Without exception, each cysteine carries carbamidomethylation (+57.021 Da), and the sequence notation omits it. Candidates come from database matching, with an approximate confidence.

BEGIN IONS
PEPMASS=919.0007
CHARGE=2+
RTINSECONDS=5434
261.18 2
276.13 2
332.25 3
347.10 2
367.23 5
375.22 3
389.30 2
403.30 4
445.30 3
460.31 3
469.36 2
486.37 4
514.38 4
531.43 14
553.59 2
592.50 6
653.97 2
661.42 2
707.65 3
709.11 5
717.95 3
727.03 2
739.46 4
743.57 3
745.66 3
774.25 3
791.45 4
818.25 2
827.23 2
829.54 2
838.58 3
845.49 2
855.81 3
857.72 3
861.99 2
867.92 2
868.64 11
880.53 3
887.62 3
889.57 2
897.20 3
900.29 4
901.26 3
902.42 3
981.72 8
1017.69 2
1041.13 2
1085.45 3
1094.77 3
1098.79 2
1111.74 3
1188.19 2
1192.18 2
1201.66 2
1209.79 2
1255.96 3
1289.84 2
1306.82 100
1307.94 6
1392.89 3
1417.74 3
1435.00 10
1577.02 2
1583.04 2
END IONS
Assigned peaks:
y3 332.25
y4 445.30
y5 592.50
y6 739.46
y7 868.64
y8 981.72
y9 1094.77
y10 1209.79
y11 1306.82
y11^2 653.97
y12 1435.00
y14^2 827.23
b4 403.30
b5 531.43
b7 743.57
b10 1098.79
b12 1392.89
b14 1577.02
y11-17 1289.84
b5-17 514.38
b8-18 838.58
y11 iso1 1307.94
Possible sequences:
- LAAFQPDIIEFFLANK | 99%
Modified residues: none; Molecular formula: C89H133N19O23; Monoisotopic mass: 1835.9822 Da; Error: +2.5 ppm; Share of listed intensity explained: 64%; Bonds covered: 12 of 15; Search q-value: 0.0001; From protein: Uncharacterized protein (Tb09.211.2530, Q38DQ3); Residues: 5-20; Organism: Trypanosoma brucei; Order not shown by the fragments: L1-A2, A3-F4, N15-K16

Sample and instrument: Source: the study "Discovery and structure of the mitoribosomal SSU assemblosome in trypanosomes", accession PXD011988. The sample originates from Trypanosoma brucei brucei TREU927. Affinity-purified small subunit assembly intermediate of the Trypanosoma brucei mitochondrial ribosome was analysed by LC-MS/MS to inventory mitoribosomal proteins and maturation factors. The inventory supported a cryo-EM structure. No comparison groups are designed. Recorded for this sample: strain: TREU927; material: affinity-purified mitoribosomal small subunit assembly intermediate. The digest was prepared with trypsin. The instrument used was LTQ Orbitrap Elite. Fragment masses are of low resolution, good to about 0.5 m/z.